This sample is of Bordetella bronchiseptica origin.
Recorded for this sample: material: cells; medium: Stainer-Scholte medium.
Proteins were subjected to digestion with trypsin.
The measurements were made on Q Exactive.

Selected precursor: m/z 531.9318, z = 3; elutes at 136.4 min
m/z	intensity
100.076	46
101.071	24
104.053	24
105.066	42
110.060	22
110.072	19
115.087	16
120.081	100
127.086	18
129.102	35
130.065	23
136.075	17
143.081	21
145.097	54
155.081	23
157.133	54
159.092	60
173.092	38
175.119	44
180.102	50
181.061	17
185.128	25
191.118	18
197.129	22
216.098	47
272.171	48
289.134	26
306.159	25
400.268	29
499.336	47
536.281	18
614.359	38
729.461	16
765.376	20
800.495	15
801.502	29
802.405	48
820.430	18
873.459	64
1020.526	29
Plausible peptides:
#1 ATSQWFAGMDVKPR (secure, 99%)
PTMs: none
Chemical formula: C71H108N20O20S
Mass error: -2.1 ppm
Intensity explained: 50%
Cleavages seen: 8 of 13
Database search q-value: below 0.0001
Source protein: Isoleucine--tRNA ligase (ileS, Q7WKD5)
Precursor neutral mass: 1592.774 Da
Stretches of unproven order: A1-T2, S3-W5, A7-M9
Explained peaks:
| m/z | ion |
|---|---|
| 175.119 | y1 +R |
| 272.171 | y2 +P |
| 400.268 | y3 +K |
| 499.336 | y4 +V |
| 614.359 | y5 +D |
| 873.459 | y8 +AGM |
| 1020.526 | y9 +F |
| 173.092 | b2 +AT |
| 155.081 | b2-H2O |
| 145.097 | a2 |
| 216.098 | int SQ |
| 101.071 | Q immonium |
| 104.053 | M immonium |
| 120.081 | F immonium |
| 159.092 | W immonium |